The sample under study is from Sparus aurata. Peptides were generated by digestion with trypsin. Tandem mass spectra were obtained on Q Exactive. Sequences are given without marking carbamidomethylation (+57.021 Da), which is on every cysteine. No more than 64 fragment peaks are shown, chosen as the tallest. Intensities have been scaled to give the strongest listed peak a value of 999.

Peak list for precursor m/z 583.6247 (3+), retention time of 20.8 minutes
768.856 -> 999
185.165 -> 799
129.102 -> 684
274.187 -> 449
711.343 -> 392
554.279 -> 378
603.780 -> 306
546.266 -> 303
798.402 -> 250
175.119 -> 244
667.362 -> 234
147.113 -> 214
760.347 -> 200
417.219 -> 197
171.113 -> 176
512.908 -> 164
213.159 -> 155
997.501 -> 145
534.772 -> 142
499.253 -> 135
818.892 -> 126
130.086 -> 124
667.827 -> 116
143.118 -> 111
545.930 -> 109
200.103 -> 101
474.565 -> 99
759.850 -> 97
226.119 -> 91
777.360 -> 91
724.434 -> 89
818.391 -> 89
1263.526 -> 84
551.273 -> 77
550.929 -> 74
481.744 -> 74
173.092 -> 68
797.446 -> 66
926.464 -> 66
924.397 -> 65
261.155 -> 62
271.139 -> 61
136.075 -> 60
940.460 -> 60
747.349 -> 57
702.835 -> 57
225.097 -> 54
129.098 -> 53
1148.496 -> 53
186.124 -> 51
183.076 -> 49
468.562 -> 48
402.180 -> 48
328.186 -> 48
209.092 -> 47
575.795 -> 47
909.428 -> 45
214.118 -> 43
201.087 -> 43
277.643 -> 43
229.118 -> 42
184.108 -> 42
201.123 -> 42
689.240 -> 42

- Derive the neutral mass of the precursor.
  1747.852 Da, where the mass equals 3 times (m/z − 1.00728).

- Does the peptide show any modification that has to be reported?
  No.

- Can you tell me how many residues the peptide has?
  The peptide is 15 residues long.

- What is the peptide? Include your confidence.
  1) LVDSKDECSGRVEVR | secure

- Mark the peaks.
  y1 = 175.119, a2 = 185.165, int. VE-CO = 201.123, b2 = 213.159, int. VE = 229.118, y2 = 274.187, b3 = 328.186, y12(3+) = 474.565, y8(2+) = 481.744, y13(3+) = 512.908, y14(3+) = 545.930, y9(2+) = 546.266, y10(2+) = 603.780, y11(2+) = 667.827, y12-NH3(2+) = 702.835, y12(2+) = 711.343, y13-H2O(2+) = 759.850, y13-NH3(2+) = 760.347, y13(2+) = 768.856, y14(2+) = 818.391, y14(2+)+i = 818.892